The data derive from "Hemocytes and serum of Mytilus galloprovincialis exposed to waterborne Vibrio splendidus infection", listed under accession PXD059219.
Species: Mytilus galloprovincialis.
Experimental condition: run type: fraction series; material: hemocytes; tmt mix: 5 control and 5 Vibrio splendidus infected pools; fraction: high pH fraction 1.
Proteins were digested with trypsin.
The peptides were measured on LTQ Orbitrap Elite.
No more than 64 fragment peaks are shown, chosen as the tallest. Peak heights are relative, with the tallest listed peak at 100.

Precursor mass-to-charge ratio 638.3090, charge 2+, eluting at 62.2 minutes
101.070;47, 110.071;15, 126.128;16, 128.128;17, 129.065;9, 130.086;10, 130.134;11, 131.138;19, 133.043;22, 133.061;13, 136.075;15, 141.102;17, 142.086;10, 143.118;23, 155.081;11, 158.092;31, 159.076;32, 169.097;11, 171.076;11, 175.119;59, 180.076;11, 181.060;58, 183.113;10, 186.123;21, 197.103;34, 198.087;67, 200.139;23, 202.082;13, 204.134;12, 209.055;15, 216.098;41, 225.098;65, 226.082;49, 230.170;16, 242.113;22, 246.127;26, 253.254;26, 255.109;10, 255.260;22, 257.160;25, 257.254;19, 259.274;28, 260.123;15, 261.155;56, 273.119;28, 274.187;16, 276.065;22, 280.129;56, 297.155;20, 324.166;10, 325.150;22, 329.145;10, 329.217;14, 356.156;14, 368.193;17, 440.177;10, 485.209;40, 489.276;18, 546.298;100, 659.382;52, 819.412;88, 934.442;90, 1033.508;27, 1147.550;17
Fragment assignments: y1 = 175.119, y2 = 274.187, y4 = 489.276, y5 = 546.298, y6 = 659.382, y7 = 819.412, y8 = 934.442, y9 = 1033.508, y10 = 1147.550, y1-NH3 = 158.092, y2-NH3 = 257.160, b2-H2O = 225.098, b2-NH3 = 226.082, b3-H2O = 324.166, b3-NH3 = 325.150, b4-NH3 = 440.177, a1 = 101.070, internal SQ-H2O = 198.087, internal SQ = 216.098, internal GSQ-H2O = 255.109, internal GSQ = 273.119, internal DC(cam) = 276.065, internal NVD = 329.145, C(cam) immonium = 133.043
Peptide candidates:
#1 QNVDC(cam)LGSQVR (99%)
Calculated monoisotopic mass: 1274.6037 Da
Intensity explained: 53%
Backbone bonds with an ion: 9 of 10
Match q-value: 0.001
Species: Mytilus galloprovincialis
Precursor neutral mass: 1274.603 Da